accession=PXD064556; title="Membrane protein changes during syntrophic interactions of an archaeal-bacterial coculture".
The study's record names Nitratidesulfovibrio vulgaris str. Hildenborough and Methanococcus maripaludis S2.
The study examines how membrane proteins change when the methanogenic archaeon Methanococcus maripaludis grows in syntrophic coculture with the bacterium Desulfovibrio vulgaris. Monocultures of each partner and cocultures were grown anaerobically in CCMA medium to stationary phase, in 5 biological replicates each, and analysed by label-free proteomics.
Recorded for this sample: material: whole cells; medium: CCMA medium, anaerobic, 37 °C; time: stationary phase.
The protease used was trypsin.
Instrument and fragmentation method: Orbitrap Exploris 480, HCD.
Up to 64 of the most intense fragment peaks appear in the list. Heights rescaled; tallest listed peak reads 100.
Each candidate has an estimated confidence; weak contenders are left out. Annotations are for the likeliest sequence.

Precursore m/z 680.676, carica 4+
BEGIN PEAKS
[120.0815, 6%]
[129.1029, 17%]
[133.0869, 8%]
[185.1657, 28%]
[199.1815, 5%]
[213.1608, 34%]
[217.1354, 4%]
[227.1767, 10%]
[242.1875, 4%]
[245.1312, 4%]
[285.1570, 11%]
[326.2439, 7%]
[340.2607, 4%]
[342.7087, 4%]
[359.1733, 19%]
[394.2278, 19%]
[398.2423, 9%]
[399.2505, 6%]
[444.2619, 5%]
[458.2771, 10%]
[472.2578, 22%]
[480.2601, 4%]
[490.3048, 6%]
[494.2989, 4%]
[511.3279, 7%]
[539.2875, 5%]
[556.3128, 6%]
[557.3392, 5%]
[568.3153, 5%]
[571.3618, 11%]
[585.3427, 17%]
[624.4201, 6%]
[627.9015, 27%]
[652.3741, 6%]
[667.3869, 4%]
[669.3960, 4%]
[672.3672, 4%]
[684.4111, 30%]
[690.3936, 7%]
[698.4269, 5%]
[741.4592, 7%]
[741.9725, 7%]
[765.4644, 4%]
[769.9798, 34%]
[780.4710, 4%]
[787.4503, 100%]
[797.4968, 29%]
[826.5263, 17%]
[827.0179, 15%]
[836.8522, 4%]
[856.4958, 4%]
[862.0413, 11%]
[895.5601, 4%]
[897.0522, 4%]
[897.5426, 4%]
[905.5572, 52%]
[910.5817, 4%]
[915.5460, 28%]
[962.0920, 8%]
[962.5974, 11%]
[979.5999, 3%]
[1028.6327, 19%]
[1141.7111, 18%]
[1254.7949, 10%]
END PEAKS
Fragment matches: 480.2601 y4, 690.3936 y6, 787.4503 y7, 394.2278 y7^2+, 915.5460 y8, 458.2771 y8^2+, 1028.6327 y9, 1141.7111 y10, 571.3618 y10^2+, 1254.7949 y11, 627.9015 y11^2+, 741.4592 y13^2+, 769.9798 y14^2+, 826.5263 y15^2+, 862.0413 y16^2+, 905.5572 y17^2+, 962.0920 y18^2+, 213.1608 b2, 326.2439 b3, 684.4111 b6, 797.4968 b7, 910.5817 b8, 897.5426 y8-H2O, 897.0522 y17-NH3^2+, 667.3869 b6-NH3, 780.4710 b7-NH3, 979.5999 b9-H2O, 185.1657 a2, 199.1815 internal LI-CO, 217.1354 internal PF-CO, 227.1767 internal LI, 242.1875 internal IK, 245.1312 internal PF, 285.1570 internal IGN, 340.2607 internal IIL, 359.1733 internal PFN, 398.2423 internal IGNI, 472.2578 internal LPFN, 585.3427 internal PFNLI, 120.0815 immonium F, 962.5974 y18^2+ isotope
Plausible peptides:
#1 IVLPFNLISAIGNIILIKPPITGRF [high, 99%]
Molecular formula: C132H219N31O30 | Calculated mass: 2718.6564 Da | Intensity explained: 82% | Bonds covered: 16 of 24 | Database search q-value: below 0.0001 | Source protein: Conserved hypothetical archaeal protein (MMP0736, Q6LZ93) | Species: Methanococcus maripaludis | Neutral mass: 2718.675 Da | Residues the ladder does not order: I1-V2, P4-N6, N13-I14, P20-I21, T22-F25